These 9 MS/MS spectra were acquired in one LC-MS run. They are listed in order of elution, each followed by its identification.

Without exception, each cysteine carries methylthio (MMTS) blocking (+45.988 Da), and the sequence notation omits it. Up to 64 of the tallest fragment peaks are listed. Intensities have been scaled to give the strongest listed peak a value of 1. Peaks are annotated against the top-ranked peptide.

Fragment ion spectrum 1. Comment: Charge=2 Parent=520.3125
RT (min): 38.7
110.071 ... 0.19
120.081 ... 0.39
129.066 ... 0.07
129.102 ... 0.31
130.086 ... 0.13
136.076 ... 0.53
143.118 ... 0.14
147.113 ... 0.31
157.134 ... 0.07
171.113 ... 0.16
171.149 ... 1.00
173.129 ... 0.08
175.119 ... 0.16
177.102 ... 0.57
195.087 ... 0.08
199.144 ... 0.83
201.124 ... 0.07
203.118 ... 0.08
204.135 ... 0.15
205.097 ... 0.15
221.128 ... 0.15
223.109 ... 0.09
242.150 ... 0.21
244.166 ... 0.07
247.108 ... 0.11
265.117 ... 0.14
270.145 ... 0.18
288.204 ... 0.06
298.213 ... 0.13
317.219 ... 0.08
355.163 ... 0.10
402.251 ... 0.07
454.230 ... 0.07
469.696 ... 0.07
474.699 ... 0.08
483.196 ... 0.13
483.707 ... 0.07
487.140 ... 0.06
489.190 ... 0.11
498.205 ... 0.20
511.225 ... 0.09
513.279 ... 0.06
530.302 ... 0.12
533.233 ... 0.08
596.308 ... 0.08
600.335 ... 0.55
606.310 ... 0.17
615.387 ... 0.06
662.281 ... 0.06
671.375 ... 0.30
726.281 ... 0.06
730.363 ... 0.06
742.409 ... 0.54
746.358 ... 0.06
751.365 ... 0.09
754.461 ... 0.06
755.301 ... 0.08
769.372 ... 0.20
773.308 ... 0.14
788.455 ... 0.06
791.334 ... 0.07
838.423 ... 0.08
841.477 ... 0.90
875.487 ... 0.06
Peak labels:
y1-H2O+: 129.102
y1-NH3+: 130.086
internal VA-CO: 143.118
y1+: 147.113
internal VA: 171.113
a2+: 171.149
b2+: 199.144
internal VAA: 242.150
b3+: 298.213
internal PQE: 355.163
internal PQEV: 454.230
y5+: 600.335
y6+: 671.375
y7+: 742.409
y8+: 841.477
Top hit: VVVAAPQEVK (secure, 99%)

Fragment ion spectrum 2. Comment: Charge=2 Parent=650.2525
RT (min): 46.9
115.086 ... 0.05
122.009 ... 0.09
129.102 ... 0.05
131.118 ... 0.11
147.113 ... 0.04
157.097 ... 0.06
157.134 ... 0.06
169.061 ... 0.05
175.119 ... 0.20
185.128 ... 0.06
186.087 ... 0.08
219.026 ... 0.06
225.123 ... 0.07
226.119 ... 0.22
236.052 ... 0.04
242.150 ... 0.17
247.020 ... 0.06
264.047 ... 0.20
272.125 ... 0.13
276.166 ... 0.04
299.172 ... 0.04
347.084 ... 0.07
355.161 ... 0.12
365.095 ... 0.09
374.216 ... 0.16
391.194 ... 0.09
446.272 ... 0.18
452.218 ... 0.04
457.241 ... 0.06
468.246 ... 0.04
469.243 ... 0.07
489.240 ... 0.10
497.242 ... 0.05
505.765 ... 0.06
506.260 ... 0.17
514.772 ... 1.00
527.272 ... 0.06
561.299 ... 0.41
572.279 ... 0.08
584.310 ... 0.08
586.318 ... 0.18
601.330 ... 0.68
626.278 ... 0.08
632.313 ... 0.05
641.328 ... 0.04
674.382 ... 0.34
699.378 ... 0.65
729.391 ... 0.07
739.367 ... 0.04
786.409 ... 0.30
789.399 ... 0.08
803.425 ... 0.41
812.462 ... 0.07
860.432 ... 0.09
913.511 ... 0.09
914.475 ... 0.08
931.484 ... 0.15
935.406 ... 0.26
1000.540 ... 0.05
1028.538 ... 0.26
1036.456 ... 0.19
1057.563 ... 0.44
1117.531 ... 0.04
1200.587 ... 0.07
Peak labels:
a1+: 122.009
y1+: 175.119
a2+: 236.052
b2-NH3+: 247.020
b2+: 264.047
b3-H2O+: 347.084
b3+: 365.095
y3+: 391.194
y5+: 601.330
y6+: 729.391
y7+: 786.409
y8+: 935.406
y9+: 1036.456
Top hit: CNTCGQPITDR (secure, 99%)

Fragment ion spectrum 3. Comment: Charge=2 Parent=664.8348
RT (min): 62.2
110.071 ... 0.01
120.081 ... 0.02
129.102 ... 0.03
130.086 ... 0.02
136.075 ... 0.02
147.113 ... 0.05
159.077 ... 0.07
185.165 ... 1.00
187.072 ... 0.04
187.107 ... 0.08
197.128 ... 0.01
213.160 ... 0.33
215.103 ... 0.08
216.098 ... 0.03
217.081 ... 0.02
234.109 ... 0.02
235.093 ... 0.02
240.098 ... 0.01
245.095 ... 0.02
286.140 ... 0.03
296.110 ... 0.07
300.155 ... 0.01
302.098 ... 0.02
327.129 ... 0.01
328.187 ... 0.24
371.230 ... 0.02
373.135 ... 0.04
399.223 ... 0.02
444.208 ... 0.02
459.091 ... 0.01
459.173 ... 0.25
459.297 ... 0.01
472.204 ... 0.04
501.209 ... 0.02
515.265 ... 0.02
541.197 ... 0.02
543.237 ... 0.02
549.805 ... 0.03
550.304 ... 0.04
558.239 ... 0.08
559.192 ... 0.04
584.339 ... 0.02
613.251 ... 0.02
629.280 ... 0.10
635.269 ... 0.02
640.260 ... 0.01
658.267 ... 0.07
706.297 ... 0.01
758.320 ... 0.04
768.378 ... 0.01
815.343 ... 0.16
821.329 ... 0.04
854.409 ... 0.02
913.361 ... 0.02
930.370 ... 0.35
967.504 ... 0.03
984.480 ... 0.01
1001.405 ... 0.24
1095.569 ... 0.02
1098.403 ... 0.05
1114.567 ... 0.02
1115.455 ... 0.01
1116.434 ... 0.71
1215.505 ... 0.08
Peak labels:
H immonium: 110.071
F immonium: 120.081
a2+: 187.107
b2+: 215.103
y2-H2O+: 216.098
y2-NH3+: 217.081
y2+: 234.109
b3+: 328.187
b8+: 854.409
b9+: 967.504
b10+: 1095.569
y10+: 1114.567
Top hit: DVLFQHGGIQQS (probable, 90%)

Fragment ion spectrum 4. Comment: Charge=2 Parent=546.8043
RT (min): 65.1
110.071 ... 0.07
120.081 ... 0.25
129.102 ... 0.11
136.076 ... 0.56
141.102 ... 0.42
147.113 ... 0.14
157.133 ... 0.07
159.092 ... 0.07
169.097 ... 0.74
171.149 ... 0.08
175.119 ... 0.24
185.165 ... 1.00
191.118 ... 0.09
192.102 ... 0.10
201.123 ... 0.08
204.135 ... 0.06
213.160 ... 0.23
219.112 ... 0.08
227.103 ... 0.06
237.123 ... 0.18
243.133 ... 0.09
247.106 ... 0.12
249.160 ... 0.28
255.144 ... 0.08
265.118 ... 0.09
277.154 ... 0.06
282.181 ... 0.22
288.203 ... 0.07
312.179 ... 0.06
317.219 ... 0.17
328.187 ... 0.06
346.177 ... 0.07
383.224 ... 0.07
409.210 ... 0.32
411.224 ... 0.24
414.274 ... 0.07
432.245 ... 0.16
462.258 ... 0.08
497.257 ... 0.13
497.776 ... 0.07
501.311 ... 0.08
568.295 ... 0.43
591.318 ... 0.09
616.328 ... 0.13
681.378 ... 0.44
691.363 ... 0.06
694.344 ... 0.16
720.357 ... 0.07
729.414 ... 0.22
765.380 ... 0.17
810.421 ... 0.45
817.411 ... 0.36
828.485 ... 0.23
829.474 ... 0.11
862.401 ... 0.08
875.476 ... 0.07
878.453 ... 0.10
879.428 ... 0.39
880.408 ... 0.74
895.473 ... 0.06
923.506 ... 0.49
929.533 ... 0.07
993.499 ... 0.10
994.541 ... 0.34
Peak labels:
y1-H2O+: 129.102
Y immonium: 136.076
y1+: 147.113
y2+: 204.135
a2+: 237.123
b2-H2O+: 247.106
b2+: 265.118
y3+: 317.219
b3-H2O+: 346.177
y4+: 414.274
y5+: 501.311
y6+: 616.328
y7+: 729.414
y8+: 828.485
y9+: 929.533
Top hit: YTVLDSPLGK (secure, 99%)

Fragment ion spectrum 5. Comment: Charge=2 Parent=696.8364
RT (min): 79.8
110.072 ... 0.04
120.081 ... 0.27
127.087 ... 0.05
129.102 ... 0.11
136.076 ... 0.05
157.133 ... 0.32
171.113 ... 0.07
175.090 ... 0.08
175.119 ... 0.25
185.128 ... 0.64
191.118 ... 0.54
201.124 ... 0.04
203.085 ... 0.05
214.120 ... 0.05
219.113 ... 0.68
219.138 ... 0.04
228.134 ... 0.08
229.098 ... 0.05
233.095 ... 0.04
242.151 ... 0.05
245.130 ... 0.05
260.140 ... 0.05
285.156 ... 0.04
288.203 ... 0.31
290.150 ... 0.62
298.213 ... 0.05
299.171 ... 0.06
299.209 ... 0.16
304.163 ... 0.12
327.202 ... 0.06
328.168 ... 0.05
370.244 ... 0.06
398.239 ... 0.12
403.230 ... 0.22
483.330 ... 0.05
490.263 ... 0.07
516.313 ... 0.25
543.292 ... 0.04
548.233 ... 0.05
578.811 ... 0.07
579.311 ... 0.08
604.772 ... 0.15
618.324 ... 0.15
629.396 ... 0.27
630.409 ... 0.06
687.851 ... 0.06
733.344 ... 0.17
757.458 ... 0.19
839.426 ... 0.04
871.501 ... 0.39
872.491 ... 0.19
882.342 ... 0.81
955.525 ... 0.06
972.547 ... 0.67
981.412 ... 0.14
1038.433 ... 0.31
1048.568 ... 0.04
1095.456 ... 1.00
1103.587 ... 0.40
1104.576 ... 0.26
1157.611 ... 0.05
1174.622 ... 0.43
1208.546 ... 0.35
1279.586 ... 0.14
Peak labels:
a2+: 157.133
internal LG: 171.113
y1+: 175.119
b2+: 185.128
internal GGV: 214.120
internal LGG: 228.134
internal ALG: 242.151
y2+: 288.203
b3+: 298.213
internal ALGG: 299.171
internal LGGV: 327.202
y3+: 403.230
y4+: 490.263
y10++: 548.233
y11++: 604.772
y5+: 618.324
y6+: 733.344
y7+: 882.342
y8+: 981.412
y9+: 1038.433
y10+: 1095.456
y11+: 1208.546
y12+: 1279.586
Top hit: IALGGVCDQSDIR (secure, 99%)

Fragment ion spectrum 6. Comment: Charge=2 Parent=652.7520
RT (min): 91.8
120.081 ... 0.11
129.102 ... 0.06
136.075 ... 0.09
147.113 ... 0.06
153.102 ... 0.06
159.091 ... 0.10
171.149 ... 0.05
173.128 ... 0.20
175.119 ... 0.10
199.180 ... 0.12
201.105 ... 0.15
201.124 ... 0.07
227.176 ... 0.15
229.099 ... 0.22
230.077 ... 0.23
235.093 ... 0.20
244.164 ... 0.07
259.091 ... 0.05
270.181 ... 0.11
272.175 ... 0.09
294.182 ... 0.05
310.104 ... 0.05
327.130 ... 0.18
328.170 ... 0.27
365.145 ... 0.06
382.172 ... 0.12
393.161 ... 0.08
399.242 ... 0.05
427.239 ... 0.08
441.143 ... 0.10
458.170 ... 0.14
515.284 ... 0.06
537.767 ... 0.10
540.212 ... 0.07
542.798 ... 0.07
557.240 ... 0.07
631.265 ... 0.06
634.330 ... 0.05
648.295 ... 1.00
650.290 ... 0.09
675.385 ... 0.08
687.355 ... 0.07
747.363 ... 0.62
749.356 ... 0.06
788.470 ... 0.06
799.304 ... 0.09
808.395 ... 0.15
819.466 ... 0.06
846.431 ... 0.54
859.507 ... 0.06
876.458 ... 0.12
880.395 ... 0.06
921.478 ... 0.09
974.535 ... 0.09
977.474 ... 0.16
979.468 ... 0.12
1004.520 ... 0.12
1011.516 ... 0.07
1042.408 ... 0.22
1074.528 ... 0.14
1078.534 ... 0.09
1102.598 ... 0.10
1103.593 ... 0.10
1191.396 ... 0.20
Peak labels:
y1-H2O+: 129.102
Y immonium: 136.075
y1+: 147.113
W immonium: 159.091
a2+: 235.093
y2+: 244.164
y3+: 393.161
y6+: 799.304
y8+: 1042.408
y9+: 1191.396
Top hit: ICGWNYECPK (probable, 90%)
Apparently also in the isolation window: DNPMVVPLCNR/2 at m/z 652.31, with y1+ 175.119, b2+ 230.077, b3+ 327.130, b4+ 458.170, b5+ 557.240, y5+ 648.295, y6+ 747.363, y7+ 846.431, y8+ 977.474, y9+ 1074.528

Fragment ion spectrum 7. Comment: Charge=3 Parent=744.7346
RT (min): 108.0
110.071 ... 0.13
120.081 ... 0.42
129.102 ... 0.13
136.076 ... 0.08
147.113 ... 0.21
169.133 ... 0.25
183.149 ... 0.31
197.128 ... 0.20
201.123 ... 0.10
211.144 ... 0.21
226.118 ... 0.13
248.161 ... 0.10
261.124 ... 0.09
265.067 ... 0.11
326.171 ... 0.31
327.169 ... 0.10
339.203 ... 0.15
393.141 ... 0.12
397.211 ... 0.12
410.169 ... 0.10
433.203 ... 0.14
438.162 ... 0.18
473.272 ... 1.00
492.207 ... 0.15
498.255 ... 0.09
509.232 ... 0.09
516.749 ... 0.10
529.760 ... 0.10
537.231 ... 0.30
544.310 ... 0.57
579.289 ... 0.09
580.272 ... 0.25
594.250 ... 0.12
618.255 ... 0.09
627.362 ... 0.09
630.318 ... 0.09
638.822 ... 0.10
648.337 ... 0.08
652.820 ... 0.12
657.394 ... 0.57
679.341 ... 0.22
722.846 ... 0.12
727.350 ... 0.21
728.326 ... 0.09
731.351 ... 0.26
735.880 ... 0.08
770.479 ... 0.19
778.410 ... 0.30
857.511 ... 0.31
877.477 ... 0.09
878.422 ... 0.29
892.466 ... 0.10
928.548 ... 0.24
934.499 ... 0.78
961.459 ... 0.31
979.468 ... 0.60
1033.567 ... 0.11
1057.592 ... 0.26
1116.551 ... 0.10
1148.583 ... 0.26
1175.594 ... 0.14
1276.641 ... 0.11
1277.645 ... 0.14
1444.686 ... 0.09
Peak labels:
H immonium: 110.071
F immonium: 120.081
y1-H2O+: 129.102
y1+: 147.113
internal PV-CO: 169.133
internal PV: 197.128
internal SL: 201.123
internal PQ: 226.118
y2+: 248.161
internal PVE: 326.171
internal PQT: 327.169
internal PVEA: 397.211
y4+: 473.272
b9-H2O++: 529.760
y5+: 544.310
b10-H2O++: 579.289
y12++: 627.362
b11++: 652.820
y6+: 657.394
b13-H2O++: 722.846
b6+: 731.351
y7+: 770.479
y8+: 857.511
b7+: 878.422
y9+: 928.548
b8-H2O+: 961.459
b8+: 979.468
y10+: 1057.592
b10+: 1175.594
b13-H2O+: 1444.686
Top hit: FAHDFLFTPVEASLLAPQTK (secure, 99%)

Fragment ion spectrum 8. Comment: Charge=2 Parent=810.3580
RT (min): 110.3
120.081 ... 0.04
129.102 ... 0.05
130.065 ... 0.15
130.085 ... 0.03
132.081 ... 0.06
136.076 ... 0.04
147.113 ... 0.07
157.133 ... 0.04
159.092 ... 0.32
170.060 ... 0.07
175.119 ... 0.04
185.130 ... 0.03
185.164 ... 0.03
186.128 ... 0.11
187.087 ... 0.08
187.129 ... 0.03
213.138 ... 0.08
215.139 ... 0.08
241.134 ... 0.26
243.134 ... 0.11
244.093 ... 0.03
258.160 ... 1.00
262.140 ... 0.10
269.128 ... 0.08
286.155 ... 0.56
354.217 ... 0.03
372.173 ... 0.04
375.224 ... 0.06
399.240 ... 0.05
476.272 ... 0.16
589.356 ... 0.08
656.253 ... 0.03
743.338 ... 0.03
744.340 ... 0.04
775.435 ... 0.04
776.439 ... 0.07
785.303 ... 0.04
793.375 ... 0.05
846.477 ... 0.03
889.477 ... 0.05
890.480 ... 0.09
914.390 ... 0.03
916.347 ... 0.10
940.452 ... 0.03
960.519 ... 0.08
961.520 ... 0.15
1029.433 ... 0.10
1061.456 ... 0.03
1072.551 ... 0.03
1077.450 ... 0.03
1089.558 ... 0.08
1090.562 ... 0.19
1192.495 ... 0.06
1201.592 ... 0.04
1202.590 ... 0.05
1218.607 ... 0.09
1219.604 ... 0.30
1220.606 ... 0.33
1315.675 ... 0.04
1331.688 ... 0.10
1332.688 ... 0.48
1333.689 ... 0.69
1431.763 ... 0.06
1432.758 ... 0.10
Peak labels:
F immonium: 120.081
Y immonium: 136.076
a2+: 157.133
y1+: 175.119
b2+: 185.130
y6+: 785.303
y7+: 916.347
y8+: 1029.433
y9+: 1192.495
Top hit: ALDQYLMEFNACR (probable, 90%)
Apparently also in the isolation window: WVIEEANWLTLDK/2 at m/z 808.93, with y1+ 147.113, y2+ 262.140, b2+ 286.155, y3+ 375.224, b3+ 399.240, y4+ 476.272, y5+ 589.356, y6+ 775.435, y7+ 889.477, y8+ 960.519, y9+ 1089.558, y10+ 1218.607, y11+ 1331.688

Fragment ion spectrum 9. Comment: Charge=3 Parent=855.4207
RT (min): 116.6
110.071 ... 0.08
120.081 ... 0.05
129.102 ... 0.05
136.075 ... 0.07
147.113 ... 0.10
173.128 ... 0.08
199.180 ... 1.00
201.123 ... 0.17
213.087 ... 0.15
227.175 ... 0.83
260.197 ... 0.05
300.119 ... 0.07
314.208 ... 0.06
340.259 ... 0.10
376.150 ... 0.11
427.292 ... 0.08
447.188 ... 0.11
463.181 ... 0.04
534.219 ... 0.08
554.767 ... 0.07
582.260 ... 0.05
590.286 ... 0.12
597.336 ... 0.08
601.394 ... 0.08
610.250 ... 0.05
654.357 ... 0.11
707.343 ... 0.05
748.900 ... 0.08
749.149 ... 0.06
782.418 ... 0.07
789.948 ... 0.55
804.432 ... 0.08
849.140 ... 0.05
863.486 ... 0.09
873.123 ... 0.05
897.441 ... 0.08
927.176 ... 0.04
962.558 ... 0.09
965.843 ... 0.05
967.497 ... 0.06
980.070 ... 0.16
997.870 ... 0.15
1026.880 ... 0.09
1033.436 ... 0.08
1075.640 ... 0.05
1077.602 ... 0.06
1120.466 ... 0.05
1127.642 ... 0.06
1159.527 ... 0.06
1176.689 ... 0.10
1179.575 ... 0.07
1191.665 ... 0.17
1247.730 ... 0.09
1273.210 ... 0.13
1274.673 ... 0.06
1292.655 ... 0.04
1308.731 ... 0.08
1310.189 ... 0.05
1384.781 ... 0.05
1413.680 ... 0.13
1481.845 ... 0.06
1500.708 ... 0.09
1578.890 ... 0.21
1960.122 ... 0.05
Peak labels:
H immonium: 110.071
b10++: 554.767
b11++: 590.286
y5+: 597.336
y6+: 654.357
y8+: 782.418
y9+: 897.441
y11+: 1159.527
b11+: 1179.575
b12+: 1292.655
Top hit: NVGHTLEVEEALLCLDGAGPPDLR (probable, 90%)

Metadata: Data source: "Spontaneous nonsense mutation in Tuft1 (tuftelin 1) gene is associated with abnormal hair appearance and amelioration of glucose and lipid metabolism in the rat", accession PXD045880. Sampled organism(s): Rattus norvegicus. Liver powder solubilised in 1% SDS, reduced with TCEP, alkylated with MMTS, SP4 cleanup, Lys-C/trypsin digestion, C18 desalting; 50 cm C18 nanoLC, 120 min gradient, Orbitrap Exploris 480 DDA with FAIMS (-40/-60 V). Recorded for this sample: strain: BXH6 recombinant inbred; material: liver; genotype: Tuft1 nonsense mutant. enzyme=trypsin. Peptides were fragmented with HCD and the spectra were recorded on Orbitrap Exploris 480.